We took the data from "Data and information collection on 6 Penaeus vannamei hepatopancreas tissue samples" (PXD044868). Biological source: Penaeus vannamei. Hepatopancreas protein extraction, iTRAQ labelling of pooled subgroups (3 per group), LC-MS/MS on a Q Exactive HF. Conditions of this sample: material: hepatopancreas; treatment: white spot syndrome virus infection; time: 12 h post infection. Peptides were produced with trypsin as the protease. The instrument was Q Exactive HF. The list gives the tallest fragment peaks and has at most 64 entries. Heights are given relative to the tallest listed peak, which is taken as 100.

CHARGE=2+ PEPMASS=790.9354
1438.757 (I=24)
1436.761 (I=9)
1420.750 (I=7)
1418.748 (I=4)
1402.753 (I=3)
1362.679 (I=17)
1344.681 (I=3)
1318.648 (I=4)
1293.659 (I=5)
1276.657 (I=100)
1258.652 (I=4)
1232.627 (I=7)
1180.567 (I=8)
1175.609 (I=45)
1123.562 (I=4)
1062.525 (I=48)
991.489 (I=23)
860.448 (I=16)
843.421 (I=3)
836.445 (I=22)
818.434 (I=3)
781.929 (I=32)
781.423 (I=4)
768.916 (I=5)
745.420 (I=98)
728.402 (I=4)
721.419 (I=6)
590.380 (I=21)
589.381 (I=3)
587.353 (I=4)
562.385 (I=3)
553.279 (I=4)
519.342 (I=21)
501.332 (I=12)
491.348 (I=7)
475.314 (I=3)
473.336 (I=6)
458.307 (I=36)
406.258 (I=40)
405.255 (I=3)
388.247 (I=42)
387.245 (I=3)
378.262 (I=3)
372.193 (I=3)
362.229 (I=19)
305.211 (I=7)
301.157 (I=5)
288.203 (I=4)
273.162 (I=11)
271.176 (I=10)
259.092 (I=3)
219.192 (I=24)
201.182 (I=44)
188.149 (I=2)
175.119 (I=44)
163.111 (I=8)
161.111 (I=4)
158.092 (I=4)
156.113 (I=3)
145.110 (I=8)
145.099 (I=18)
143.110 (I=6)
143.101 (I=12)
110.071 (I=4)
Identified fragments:
mz,ion
175.12,y(1) +R
288.20,y(2) +I
458.31,y(4) +GL
587.35,y(5) +E
745.42,y(7) +GT
860.45,y(8) +D
991.49,y(9) +M
1062.53,y(10) +A
1175.61,y(11) +I
406.26,b(1) +[iTRAQ8plex]-T
519.34,b(2) +I
590.38,b(3) +A
721.42,b(4) +M
836.45,b(5) +D
1123.56,b(8) +GTE
1180.57,b(9) +G
1293.66,b(10) +L
158.09,y(1)-NH3
271.18,y(2)-NH3
728.40,y(7)-NH3
843.42,y(8)-NH3
501.33,b(2)-H2O
818.43,b(5)-H2O
378.26,a(1)
491.35,a(2)
562.39,a(3)
781.93,prec-H2O++
305.21,tag ion
ID: [iTRAQ8plex]-TIAMDGTEGLIR (prob. 99%)
Mods: an iTRAQ 8-plex tag on the N-terminus
Molecular formula: C60[13C]7H117N18[15N]O22S
Theoretical neutral mass: 1579.8546 Da
Precursor error: +1.0 ppm
Share of listed intensity explained: 55%
Bond coverage: 10 of 11
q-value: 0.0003